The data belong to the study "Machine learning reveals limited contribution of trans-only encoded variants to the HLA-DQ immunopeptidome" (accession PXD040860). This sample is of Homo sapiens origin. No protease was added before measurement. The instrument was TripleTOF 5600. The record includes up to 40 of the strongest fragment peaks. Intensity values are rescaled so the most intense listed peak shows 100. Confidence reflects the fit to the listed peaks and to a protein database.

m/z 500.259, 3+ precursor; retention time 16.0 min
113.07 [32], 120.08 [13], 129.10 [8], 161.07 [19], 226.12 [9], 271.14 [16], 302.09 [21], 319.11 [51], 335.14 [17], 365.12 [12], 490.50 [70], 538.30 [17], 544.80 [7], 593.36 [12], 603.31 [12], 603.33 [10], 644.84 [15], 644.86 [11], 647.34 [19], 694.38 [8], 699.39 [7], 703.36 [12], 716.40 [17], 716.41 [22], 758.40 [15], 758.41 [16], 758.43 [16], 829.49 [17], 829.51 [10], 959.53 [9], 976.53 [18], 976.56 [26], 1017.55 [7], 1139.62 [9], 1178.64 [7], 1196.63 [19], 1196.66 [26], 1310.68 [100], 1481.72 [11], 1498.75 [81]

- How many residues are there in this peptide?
  13 residues in total.

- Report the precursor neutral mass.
  From (m/z − 1.00728) × 3 we get 1497.755 Da.

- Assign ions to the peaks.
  [(120.08, "imm(F)"), (161.07, "a2"), (335.14, "int NGY"), (603.31, "y5"), (647.34, "y11-NH3++"), (699.39, "y6-NH3"), (716.41, "y6"), (829.49, "y7"), (959.53, "y8-NH3"), (976.56, "y8"), (1139.62, "y9"), (1178.64, "y10-H2O"), (1196.63, "y10"), (1310.68, "y11"), (1498.75, "p")]

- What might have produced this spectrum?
  1) GMNGYFLIERGKN | 0.99

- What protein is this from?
  Pro-cathepsin H (CTSH, P09668), residues 308 to 320.

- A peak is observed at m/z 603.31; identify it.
  The peak at m/z 603.31 comes from y5, that is, the last 5 residues (ERGKN), charge 1+.